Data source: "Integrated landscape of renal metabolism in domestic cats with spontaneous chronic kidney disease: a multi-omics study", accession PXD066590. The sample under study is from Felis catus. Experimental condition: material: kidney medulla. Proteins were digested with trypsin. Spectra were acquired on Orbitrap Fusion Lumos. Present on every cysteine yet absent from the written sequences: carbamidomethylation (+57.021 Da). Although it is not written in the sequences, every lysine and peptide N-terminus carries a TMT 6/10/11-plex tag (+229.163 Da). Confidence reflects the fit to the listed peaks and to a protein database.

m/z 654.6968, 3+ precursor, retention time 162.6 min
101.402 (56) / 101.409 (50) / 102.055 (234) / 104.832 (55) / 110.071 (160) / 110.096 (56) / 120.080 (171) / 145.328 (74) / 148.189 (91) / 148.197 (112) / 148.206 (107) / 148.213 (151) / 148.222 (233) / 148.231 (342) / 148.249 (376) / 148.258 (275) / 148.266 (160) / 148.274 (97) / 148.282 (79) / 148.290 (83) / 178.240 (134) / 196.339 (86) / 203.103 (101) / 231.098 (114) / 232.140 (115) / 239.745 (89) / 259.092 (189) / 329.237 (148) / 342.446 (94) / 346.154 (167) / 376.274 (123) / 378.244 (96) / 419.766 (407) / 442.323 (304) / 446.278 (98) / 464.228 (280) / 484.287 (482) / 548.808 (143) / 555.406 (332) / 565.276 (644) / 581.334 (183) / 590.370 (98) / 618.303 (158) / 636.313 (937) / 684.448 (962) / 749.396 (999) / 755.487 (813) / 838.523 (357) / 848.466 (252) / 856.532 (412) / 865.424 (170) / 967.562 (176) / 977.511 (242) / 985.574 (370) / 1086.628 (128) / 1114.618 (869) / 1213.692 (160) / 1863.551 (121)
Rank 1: VILEATEEVLATTMGR
Estimated confidence: 99%
Elemental formula: C82[13C]4H149N20[15N]O28S | Precursor mass error: -1.0 ppm | Explained intensity: 65% | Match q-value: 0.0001 | Protein: Tudor domain-containing protein (GARRE1, A0ABI8A734) | Neutral mass: 1961.069 Da
Identified fragments:
102.06: Imm-E
203.10: int TT
231.10: int TE
232.14: y2
259.09: int EE
329.24: b1
346.15: y3-17
442.32: b2
464.23: y4
555.41: b3
565.28: y5
618.30: y6-18
636.31: y6
684.45: b4
749.40: y7
755.49: b5
838.52: b6-18
848.47: y8
856.53: b6
967.56: b7-18
977.51: y9
985.57: b7
1086.63: a8
1114.62: b8
1213.69: b9